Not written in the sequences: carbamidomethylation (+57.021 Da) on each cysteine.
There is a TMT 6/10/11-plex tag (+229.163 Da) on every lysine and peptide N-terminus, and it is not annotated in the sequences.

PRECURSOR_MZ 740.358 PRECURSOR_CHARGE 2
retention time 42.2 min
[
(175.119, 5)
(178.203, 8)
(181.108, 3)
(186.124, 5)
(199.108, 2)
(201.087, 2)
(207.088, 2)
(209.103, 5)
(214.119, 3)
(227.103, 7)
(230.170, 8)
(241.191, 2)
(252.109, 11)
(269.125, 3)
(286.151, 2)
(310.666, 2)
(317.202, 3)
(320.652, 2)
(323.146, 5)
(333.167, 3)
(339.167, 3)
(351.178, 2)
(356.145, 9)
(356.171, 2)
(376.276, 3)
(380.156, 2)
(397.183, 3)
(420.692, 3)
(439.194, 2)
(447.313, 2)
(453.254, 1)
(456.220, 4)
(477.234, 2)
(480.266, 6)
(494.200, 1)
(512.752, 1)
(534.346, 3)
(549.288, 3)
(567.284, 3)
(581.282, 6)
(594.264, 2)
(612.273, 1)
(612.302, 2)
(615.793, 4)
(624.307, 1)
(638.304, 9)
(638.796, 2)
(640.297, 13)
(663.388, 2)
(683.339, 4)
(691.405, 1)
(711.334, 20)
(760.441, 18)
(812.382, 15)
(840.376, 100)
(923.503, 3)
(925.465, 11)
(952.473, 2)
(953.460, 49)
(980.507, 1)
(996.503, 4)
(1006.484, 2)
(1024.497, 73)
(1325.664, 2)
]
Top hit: SYCAEIAHNVS (almost certain, 99%)
Formula: C60[13C]4H99N16[15N]O21S
Calculated monoisotopic mass: 1478.7027 Da
Explained intensity: 76%
Bond coverage: 9 of 10
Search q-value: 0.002
Protein match: Large ribosomal subunit protein eL32 (Rpl32, P62911)
Species: Mus musculus
Specificity: one end was not made by the enzyme
Labelled peaks:
456.220 y4
317.202 b1
480.266 b2
640.297 b3
711.334 b4
840.376 b5
953.460 b6
1024.497 b7
581.282 b8++
638.304 b9++
439.194 y4-NH3
1006.484 b7-H2O
612.302 a3
683.339 a4
812.382 a5
925.465 a6
996.503 a7
181.108 int AH-CO
186.124 int NV-CO
201.087 int AE
209.103 int AH
214.119 int NV
252.109 int HN
323.146 int AHN
351.178 int HNV
230.170 whole tag

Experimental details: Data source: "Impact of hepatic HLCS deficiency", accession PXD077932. The material is from Mus musculus. Conditions of this sample: run type: fraction series; material: liver; genotype: Hlcs floxed; time: 24 h fasted; tmt mix: eGFP-injected control and iCre-injected Hlcs liver knockout; fraction: 23. The digesting enzyme was trypsin. The instrument was Orbitrap Fusion Lumos, and the fragmentation method was HCD.